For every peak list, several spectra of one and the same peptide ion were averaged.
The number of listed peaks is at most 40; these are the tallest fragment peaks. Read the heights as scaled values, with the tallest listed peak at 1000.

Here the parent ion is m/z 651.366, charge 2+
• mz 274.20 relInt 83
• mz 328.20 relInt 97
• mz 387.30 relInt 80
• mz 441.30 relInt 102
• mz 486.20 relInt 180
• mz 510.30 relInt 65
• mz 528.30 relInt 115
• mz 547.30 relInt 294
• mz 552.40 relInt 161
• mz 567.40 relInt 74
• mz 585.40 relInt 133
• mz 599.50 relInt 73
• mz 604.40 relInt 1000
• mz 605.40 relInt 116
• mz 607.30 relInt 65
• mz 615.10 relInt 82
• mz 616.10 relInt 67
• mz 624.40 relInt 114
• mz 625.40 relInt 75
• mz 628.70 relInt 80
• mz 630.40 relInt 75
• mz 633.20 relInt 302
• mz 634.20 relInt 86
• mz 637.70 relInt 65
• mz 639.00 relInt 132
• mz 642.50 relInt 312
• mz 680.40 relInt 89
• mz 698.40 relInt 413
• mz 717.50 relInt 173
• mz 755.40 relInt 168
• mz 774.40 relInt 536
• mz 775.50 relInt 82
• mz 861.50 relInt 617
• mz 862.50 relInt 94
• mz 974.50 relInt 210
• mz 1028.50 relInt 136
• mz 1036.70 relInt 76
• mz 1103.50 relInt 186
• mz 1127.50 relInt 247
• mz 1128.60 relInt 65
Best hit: VVEISGIGC[+57.0215]IVR
Estimated confidence: 0.99
Lower-ranked matches: none close
Modified residues: carbamidomethylation on C9 | Chemical formula: C56H100N16O17S | Monoisotopic mass: 1300.7173 Da | Matched intensity: 79% | Protein: Actin-related protein 2/3 complex subunit 5 (arc5, Q10316)
Matched peaks: 274.20 [y2], 328.20 [b3], 387.30 [y3], 441.30 [b4], 510.30 [b5-18], 528.30 [b5], 547.30 [y4], 552.40 [y10^2], 567.40 [b6-18], 585.40 [b6], 604.40 [y5], 605.40 [y5 iso1], 642.50 [parent-18^2], 680.40 [b7-18], 698.40 [b7], 717.50 [y6], 755.40 [b8], 774.40 [y7], 775.50 [y7 iso1], 861.50 [y8], 862.50 [y8 iso1], 974.50 [y9], 1028.50 [b10], 1103.50 [y10], 1127.50 [b11], 1128.60 [b11 iso1]

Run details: Source species: Schizosaccharomyces pombe. Fragmented using CID. The fragment scans are low resolution (about ±0.5 m/z).